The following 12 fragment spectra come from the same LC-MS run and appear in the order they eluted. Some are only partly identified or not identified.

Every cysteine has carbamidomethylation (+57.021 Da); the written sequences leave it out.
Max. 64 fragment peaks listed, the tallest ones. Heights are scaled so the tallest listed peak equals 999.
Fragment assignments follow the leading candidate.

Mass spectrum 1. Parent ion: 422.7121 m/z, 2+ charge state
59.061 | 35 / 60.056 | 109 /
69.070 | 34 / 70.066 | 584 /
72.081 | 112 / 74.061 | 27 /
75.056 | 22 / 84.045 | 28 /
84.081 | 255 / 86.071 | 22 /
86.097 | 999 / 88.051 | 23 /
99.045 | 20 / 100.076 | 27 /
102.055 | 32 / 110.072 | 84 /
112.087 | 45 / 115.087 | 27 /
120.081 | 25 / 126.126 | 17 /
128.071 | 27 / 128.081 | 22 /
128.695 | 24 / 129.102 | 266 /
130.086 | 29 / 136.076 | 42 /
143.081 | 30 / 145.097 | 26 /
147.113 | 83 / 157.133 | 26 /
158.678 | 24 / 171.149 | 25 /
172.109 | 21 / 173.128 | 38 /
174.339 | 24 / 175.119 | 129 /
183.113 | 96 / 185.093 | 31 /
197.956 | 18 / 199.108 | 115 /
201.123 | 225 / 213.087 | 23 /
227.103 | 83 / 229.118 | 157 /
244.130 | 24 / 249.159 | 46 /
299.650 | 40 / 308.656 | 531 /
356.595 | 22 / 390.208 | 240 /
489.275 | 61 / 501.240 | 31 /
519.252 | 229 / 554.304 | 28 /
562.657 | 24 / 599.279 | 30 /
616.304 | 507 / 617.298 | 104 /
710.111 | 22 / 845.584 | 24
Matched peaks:
imm(P)	70.066
imm(T)	74.061
imm(E-H2O)	84.045
imm(L/I)	86.097
imm(E)	102.055
imm(R-NH3)	112.087
y1	175.119
int(DP-CO)	185.093
int(PE-CO)	199.108
a2	201.123
int(DP)	213.087
int(PE)	227.103
b2	229.118
y5-H2O 2+	299.650
y5 2+	308.656
y3	390.208
y4-H2O	501.240
y4	519.252
y5-NH3	599.279
y5	616.304
Leading candidate: IDPETNR - 45% / none of these - 55%

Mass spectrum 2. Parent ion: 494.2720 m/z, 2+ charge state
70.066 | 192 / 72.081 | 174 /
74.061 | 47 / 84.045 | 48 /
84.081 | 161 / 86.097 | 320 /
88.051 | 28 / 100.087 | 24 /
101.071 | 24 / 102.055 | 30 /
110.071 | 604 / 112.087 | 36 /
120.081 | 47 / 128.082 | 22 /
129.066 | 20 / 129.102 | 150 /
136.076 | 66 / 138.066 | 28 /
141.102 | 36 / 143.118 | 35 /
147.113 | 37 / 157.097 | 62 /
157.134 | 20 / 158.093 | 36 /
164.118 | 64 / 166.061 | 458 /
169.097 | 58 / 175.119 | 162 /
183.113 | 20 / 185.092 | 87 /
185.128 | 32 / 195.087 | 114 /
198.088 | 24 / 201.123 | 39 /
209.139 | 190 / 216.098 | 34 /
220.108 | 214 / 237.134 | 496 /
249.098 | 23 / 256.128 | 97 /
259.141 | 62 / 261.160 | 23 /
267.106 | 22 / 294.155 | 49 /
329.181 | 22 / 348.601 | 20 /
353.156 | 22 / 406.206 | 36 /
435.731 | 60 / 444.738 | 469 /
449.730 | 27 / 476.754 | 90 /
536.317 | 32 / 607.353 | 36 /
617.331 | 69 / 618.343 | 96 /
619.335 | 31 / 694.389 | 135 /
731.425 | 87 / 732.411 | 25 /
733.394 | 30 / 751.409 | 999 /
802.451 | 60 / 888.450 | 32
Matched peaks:
imm(V)	72.081
imm(T)	74.061
imm(L/I)	86.097
imm(H)	110.071
imm(R-NH3)	112.087
imm(F)	120.081
int(AL-CO)	157.134
y1-NH3	158.093
y1	175.119
int(AL)	185.128
int(HG)	195.087
int(GSA-H2O)	198.088
a2	209.139
int(GSA)	216.098
b2	237.134
y2-NH3	259.141
int(LF)	261.160
b3	294.155
int(GSAL)	329.181
int(HGSA)	353.156
y3-NH3	406.206
y8-H2O 2+	435.731
y8 2+	444.738
y4	536.317
y5	607.353
y6	694.389
y7-H2O	733.394
y7	751.409
Leading candidate: VHGSALFTR - 95%

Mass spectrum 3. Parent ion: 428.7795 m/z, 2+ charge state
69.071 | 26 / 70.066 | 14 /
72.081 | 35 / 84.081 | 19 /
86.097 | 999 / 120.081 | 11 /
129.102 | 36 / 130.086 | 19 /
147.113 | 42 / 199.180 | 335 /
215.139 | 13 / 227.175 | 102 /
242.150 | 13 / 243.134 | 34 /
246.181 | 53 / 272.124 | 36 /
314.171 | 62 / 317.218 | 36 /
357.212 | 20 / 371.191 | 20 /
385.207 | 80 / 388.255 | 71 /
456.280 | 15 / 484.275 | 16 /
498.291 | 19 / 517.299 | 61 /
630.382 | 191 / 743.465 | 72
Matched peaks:
imm(K-NH3)	84.081
imm(L/I)	86.097
y1-H2O	129.102
y1-NH3	130.086
y1	147.113
a2	199.180
int(LE-CO)	215.139
b2	227.175
int(AK[Acetyl])	242.150
int(LE)	243.134
int(LEA)	314.171
y2	317.218
int(EAK[Acetyl])	371.191
y3	388.255
int(LEAK[Acetyl])	484.275
y4	517.299
y5	630.382
y6	743.465
Leading candidate: LLLEAK[Acetyl]K - 98%

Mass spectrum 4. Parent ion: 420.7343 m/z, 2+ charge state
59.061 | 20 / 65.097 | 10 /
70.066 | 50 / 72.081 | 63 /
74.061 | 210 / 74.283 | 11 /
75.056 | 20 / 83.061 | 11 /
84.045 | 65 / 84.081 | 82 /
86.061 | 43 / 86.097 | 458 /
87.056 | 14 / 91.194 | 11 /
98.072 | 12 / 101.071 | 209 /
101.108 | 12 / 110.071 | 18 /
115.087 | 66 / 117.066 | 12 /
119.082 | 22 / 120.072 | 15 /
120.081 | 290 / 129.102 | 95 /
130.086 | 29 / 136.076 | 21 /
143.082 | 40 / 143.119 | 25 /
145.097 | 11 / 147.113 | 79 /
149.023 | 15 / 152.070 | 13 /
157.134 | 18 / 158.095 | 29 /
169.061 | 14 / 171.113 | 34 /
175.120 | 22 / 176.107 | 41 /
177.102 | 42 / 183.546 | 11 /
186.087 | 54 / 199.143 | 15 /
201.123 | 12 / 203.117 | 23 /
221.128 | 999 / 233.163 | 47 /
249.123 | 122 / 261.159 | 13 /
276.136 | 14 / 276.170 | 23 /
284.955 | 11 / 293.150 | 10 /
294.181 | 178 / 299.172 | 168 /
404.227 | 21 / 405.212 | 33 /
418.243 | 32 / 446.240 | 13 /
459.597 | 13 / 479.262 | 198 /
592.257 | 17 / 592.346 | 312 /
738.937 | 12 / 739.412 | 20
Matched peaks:
a1	74.061
imm(Q-NH3)	84.045
imm(K-NH3)	84.081
imm(L/I)	86.097
imm(Q)	101.071
imm(K)	101.108
imm(F)	120.081
y1-H2O	129.102
y1-NH3	130.086
int(LG-CO)	143.119
y1	147.113
int(LG)	171.113
int(GQ)	186.087
a2	221.128
int(FL-CO)	233.163
b2	249.123
int(FL)	261.159
int(QF)	276.136
y2-H2O	276.170
y2	294.181
int(LGQ)	299.172
y3-H2O	404.227
y3-NH3	405.212
int(FLGQ)	446.240
y4	479.262
y5	592.346
y6	739.412
Leading candidate: TFLGQFK - 85% / none of these - 15%

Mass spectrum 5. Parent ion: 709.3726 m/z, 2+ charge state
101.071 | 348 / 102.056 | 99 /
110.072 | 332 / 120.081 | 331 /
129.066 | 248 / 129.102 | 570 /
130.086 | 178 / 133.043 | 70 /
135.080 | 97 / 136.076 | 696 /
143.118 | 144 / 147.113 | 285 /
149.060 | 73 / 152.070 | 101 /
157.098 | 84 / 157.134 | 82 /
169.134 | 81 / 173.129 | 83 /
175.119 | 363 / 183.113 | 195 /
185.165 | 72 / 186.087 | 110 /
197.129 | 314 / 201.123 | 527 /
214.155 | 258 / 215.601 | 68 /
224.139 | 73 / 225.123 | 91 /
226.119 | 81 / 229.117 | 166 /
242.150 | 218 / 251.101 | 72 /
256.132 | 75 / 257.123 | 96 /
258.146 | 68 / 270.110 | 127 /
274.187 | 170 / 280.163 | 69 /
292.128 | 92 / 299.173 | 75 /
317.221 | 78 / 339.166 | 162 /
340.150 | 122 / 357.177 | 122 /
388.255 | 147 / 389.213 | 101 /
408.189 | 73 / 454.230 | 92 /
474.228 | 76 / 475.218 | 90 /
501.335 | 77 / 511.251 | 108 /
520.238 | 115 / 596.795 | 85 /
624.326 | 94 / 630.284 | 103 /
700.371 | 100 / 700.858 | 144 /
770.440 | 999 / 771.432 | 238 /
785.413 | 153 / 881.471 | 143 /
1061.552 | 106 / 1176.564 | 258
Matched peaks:
a1	101.071
int(AG)	129.066
y1-H2O	129.102
y1-NH3	130.086
imm(Y)	136.076
y1	147.113
int(LD-CO)	201.123
a2	214.155
b2-H2O	224.139
b2-NH3	225.123
int(QP)	226.119
int(LD)	229.117
b2	242.150
int(PGD)	270.110
int(YQ)	292.128
y3	317.221
b3-H2O	339.166
b3-NH3	340.150
b3	357.177
y4	388.255
int(PGDIA)	454.230
y5	501.335
int(PGDIAG)	511.251
b4	520.238
b5-H2O	630.284
parent-H2O 2+	700.371
parent-NH3 2+	700.858
y8	770.440
y9-NH3	881.471
y10	1061.552
Leading candidate: QLDYQPGDIAGIK - 99%

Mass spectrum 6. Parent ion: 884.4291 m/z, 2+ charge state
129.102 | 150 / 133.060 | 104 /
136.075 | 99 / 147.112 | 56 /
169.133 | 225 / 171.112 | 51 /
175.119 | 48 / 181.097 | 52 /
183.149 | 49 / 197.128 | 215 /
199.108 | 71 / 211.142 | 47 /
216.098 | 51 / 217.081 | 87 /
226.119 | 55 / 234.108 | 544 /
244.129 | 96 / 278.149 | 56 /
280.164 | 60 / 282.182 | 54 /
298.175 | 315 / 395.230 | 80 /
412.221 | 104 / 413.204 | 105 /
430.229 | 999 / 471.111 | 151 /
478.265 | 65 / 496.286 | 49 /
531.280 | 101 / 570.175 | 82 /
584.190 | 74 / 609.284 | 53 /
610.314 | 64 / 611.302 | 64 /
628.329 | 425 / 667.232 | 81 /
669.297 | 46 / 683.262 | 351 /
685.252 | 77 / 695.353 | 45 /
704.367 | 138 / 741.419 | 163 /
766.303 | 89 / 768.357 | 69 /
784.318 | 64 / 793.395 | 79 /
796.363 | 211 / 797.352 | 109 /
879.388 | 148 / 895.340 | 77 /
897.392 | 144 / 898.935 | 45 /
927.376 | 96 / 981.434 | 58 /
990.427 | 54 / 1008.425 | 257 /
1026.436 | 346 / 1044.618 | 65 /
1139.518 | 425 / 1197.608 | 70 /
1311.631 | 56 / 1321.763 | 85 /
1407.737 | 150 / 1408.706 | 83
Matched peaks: no ion series assigned
Leading candidate: no confident match

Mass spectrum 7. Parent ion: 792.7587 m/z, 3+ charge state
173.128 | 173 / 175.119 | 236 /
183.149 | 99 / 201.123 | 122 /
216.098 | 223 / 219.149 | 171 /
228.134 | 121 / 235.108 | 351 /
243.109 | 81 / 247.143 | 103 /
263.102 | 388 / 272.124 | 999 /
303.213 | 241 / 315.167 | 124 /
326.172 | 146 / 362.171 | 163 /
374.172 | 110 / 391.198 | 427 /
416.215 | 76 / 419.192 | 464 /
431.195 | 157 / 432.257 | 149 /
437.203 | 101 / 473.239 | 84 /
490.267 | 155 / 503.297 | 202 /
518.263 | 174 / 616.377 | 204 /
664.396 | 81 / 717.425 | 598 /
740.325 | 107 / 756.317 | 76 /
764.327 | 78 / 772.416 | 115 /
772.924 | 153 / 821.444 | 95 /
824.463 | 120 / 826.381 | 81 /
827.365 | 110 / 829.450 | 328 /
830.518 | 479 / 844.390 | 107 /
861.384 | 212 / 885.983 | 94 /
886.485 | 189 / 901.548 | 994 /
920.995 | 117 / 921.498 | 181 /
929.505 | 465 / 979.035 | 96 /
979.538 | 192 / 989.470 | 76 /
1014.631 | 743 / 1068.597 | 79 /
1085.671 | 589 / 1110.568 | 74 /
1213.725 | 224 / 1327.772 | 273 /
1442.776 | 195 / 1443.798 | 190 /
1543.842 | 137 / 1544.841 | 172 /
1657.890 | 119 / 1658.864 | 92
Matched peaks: no ion series assigned
Leading candidate: no confident match

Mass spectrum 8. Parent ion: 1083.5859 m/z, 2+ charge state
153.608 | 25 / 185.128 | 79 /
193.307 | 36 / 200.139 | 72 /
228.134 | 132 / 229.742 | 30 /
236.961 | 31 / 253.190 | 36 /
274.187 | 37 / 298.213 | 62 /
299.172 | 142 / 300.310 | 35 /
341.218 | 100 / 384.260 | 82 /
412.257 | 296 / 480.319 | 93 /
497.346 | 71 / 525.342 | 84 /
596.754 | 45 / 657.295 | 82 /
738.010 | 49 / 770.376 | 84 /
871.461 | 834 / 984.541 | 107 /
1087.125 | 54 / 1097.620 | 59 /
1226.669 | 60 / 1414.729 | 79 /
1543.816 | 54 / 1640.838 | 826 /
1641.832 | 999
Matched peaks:
a2	200.139
b2	228.134
int(IAI)	298.213
b3	299.172
a4	384.260
b4	412.257
a5	497.346
b5	525.342
y13	1641.832
Leading candidate: NIAILYRTNAQSRIFEEK - 60% / none of these - 40%

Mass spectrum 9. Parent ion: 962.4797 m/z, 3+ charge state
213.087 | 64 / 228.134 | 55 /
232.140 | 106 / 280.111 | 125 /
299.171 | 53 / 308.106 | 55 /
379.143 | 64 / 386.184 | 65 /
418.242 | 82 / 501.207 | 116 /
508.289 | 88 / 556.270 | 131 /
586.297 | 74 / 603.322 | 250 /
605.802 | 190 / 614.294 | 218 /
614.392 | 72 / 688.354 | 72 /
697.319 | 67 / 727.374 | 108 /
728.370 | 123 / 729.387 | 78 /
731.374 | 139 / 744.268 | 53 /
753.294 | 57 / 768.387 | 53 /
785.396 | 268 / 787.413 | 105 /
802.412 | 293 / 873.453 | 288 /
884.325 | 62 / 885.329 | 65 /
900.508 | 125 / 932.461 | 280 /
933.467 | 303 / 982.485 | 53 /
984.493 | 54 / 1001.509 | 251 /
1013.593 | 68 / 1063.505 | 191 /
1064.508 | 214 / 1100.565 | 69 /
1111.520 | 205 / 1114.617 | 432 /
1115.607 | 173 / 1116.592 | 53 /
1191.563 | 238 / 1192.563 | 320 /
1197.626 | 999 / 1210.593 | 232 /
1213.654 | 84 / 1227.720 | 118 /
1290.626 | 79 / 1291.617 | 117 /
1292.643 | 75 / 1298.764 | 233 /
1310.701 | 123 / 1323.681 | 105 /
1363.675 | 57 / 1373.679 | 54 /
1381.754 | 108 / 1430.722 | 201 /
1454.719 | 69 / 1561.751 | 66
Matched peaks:
y2	232.140
y4	418.242
y6-NH3	586.297
y6	603.322
y7	731.374
y8-NH3	785.396
y8	802.412
y9	873.453
y10-NH3	984.493
y10	1001.509
y11	1114.617
y12	1213.654
b12-NH3	1291.617
y13	1373.679
y14	1430.722
Leading candidate: AGIK[Acetyl]PEDVDEVLM[Oxidation]GCVLQAAQGQSVGR - 85% / none of these - 15%

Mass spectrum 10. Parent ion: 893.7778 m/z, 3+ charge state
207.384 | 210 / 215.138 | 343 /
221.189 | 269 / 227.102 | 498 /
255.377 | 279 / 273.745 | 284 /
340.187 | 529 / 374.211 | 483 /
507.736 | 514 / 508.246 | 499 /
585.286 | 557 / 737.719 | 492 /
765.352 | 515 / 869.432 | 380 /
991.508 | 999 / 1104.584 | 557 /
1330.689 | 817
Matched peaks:
int(EP)	227.102
int(PEL)	340.187
b3	374.211
y4	508.246
int(PTSALD)	585.286
b6	765.352
y9	991.508
y10	1104.584
y12	1330.689
Leading candidate: IM[Oxidation]LFDEPTSALDPELVGDVLETMK - 90%

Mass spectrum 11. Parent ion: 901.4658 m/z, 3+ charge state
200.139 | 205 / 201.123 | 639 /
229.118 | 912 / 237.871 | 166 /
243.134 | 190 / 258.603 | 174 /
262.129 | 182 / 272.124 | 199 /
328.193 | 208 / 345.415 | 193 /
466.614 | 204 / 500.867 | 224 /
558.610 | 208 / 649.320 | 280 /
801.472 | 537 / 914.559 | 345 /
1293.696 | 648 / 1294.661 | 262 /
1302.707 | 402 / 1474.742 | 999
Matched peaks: no ion series assigned
Leading candidate: none found

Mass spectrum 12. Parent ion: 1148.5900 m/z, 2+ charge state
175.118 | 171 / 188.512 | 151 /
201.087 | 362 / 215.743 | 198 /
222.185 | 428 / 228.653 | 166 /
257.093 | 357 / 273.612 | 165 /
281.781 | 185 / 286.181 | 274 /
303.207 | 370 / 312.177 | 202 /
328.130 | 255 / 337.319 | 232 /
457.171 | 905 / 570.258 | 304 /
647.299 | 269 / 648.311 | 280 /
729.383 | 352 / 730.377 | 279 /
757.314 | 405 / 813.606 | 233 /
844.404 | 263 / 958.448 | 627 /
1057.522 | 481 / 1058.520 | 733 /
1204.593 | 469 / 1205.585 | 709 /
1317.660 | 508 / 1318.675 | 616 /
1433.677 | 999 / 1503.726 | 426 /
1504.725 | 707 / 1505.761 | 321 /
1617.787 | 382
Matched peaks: no ion series assigned
Leading candidate: unknown

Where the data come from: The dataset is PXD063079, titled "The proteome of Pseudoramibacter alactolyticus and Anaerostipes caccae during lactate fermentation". The study's record names Anaerostipes caccae and Pseudoramibacter alactolyticus. Digest: trypsin. Run on Q Exactive, fragmented with HCD.